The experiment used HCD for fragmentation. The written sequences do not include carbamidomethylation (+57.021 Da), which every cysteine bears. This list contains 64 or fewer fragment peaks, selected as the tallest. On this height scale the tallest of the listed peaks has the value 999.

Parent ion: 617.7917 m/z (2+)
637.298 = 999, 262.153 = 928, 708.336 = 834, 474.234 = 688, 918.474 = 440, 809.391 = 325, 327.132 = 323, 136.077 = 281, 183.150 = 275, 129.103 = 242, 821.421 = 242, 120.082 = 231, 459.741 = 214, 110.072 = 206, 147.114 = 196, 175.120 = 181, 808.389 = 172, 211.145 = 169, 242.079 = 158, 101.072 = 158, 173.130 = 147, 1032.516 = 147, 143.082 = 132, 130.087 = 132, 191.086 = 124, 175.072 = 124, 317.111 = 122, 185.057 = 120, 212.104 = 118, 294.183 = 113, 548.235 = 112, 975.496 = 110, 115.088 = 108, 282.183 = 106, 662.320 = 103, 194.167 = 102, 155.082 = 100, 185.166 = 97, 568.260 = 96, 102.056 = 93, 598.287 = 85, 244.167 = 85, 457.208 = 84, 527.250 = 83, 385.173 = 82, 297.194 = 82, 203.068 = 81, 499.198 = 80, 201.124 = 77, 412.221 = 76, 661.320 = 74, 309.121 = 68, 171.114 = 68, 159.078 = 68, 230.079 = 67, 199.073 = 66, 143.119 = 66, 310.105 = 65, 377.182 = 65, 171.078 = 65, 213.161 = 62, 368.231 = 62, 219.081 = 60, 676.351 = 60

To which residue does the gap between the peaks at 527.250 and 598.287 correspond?
The residue mass of alanine (A) is 71.037, which matches the gap of 71.037.

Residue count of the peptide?
12 residues long.

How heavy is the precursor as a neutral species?
With 1.00728 as the proton mass, (m/z − 1.00728) × 2 = 1233.569 Da.

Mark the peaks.
Y immonium (136.077); int. GP (155.082); a2 (175.072); y1 (175.120); int. PL-CO (183.150); b2-H2O (185.057); b2 (203.068); int. PL (211.145); int. GGP (212.104); b3-H2O (242.079); y2 (262.153); int. PLA (282.183); b4 (317.111); y3 (377.182); y4-NH3 (457.208); y8++ (459.741); y4 (474.234); b6 (527.250); b7 (598.287); y5 (637.298); y6 (708.336); y7 (821.421); y8 (918.474); y9 (975.496); y10 (1032.516)

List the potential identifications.
DSGGPLAYPDSR (prob. 0.99)

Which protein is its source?
Transmembrane protease serine 11B (TMPRSS11B, Q86T26), residues 365 to 376.